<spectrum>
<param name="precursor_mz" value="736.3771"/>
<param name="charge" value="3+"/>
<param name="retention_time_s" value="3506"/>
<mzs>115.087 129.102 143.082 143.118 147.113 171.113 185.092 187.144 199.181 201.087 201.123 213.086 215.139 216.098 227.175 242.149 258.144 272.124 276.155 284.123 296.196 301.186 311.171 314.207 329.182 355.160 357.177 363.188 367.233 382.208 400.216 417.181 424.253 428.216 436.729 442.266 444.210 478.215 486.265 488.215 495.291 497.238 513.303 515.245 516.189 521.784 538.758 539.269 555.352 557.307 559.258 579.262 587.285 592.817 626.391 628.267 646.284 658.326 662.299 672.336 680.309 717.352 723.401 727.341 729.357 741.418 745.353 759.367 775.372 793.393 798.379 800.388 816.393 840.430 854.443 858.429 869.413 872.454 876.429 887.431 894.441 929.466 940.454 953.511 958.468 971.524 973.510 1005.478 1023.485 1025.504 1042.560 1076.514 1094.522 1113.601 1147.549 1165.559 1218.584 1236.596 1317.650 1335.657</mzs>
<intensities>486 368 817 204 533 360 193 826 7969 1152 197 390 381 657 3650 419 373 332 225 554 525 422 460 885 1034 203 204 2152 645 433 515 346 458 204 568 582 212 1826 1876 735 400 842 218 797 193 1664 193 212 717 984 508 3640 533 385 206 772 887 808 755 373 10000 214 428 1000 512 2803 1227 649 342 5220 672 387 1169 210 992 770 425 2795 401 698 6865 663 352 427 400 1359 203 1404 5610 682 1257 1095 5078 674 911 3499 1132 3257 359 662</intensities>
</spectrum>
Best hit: IISAGLADMVAAAETITTDSEK
ID confidence: very strong
PTMs: none
Theoretical neutral mass: 2206.1039 Da
Matched intensity: 77%
Cleavages seen: 19 of 21
From protein: Cullin-5 (CUL5, Q93034)
Location: 318-339
Observed mass: 2206.109 Da
Stretches of unproven order: A4-G5
Marked peaks: y6 at 680.309, a2 at 199.181, y8 at 894.441, y9 at 1023.485, y7 at 793.393, y10 at 1094.522, b2 at 227.175, y5 at 579.262, y11 at 1165.559, y12 at 1236.596, b8 at 741.418, b9 at 872.454, y3 at 363.188, y4 at 478.215, y9-H2O at 1005.478, b10 at 971.524, b11 at 1042.560, internal AE at 201.087, y12-H2O at 1218.584, y10-H2O at 1076.514, internal ISAG at 329.182, b9-H2O at 854.443, y11-H2O at 1147.549, b3 at 314.207, internal TI-CO at 187.144, internal AA at 143.082, y6-H2O at 662.299, b6 at 555.352, b12 at 1113.601, y13 at 1335.657, internal SAG at 216.098, b4-H2O at 367.233, b5 at 442.266, y1 at 147.113, b3-H2O at 296.196, internal AA-CO at 115.087, b5-H2O at 424.253, b8-H2O at 723.401, b10-H2O at 953.511, internal AGL at 242.149, y8-H2O at 876.429, internal TI at 215.139, y2-H2O at 258.144, y1-H2O at 129.102, internal GL at 171.113, y13-H2O at 1317.650, internal ADMV at 417.181, internal AAE at 272.124, y2 at 276.155, b7 at 626.391, internal GL-CO at 143.118, internal GLAD at 357.177, internal IS at 201.123, y10-H2O(2+) at 538.758

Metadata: Sample species: Homo sapiens. Fragmentation was done with HCD.